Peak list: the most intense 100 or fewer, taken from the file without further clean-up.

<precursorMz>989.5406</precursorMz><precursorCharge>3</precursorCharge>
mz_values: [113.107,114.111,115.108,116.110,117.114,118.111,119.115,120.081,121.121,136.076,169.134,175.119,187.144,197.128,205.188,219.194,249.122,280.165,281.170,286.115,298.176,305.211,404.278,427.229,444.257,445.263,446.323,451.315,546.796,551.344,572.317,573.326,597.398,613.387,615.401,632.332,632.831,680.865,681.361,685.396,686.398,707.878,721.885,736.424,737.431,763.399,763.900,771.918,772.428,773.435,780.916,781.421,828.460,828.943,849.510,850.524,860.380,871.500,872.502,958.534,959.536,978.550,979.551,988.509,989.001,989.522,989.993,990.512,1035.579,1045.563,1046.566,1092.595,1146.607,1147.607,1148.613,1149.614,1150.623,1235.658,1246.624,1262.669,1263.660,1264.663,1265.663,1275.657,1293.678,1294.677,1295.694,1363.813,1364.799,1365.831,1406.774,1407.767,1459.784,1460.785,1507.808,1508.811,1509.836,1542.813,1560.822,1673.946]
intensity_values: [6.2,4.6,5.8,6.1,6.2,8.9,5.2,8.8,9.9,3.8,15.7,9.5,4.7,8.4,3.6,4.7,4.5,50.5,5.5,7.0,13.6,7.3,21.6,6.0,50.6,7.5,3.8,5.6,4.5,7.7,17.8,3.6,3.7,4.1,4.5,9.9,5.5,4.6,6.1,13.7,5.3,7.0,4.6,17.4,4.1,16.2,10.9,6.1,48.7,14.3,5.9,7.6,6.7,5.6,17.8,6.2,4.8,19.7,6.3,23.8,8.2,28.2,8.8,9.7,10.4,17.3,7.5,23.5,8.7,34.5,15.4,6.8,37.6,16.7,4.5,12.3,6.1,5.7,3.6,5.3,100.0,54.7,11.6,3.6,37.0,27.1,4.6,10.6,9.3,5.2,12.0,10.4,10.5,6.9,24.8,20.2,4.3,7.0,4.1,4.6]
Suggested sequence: [iTRAQ8plex]-VFGQLEGGGNPVTIFTSSVSLQPATR
Match confidence: firm, 99%
Modifications: an iTRAQ 8-plex tag on the N-terminus
Error: +6.2 ppm
Matched intensity: 79%
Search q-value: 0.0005
Protein: Uncharacterized protein (PTTT1_LOCUS12841, A0A8J9S5K0)
Location: 14-39
Taxon: Phaeodactylum tricornutum
Fragment annotation:
  175.12 y1
  444.26 y4
  572.32 y5
  685.40 y6
  772.43 y7
  871.50 y8
  958.53 y9
  1045.56 y10
  1146.61 y11
  1293.68 y12
  1406.77 y13
  1507.81 y14
  404.28 b1
  551.34 b2
  736.42 b4
  849.51 b5
  978.55 b6
  1035.58 b7
  1092.60 b8
  1149.61 b9
  1263.66 b10
  1459.78 b12
  1560.82 b13
  1673.95 b14
  427.23 y4-NH3
  1275.66 y12-H2O
  1246.62 b10-NH3
  1542.81 b13-H2O
  1235.66 a10
  169.13 PV-CO internal
  197.13 PV internal
  249.12 FT internal
  280.17 PVT-H2O internal
  286.12 GGGN internal
  298.18 PVT internal
  305.21 cleaved tag
  113.11 reporter ion
  114.11 reporter ion
  115.11 reporter ion
  116.11 reporter ion
  117.11 reporter ion
  118.11 reporter ion
  119.12 reporter ion
  121.12 reporter ion
  281.17 PVT-H2O internal+i
  445.26 y4+i
  686.40 y6+i
  737.43 b4+i
  773.44 y7+i
  872.50 y8+i
  959.54 y9+i
  979.55 b6+i
  1046.57 y10+i
  1147.61 y11+i
  1148.61 y11+2i
  1150.62 b9+i
  1264.66 b10+i
  1265.66 b10+2i
  1294.68 y12+i
  1407.77 y13+i
  1460.79 b12+i
  1508.81 y14+i

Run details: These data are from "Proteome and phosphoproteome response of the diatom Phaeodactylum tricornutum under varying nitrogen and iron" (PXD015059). The biological source of the sample is Phaeodactylum tricornutum. Experimental condition: material: cells. Digestion of the proteins employed trypsin. The peptides were measured on LTQ Orbitrap Velos.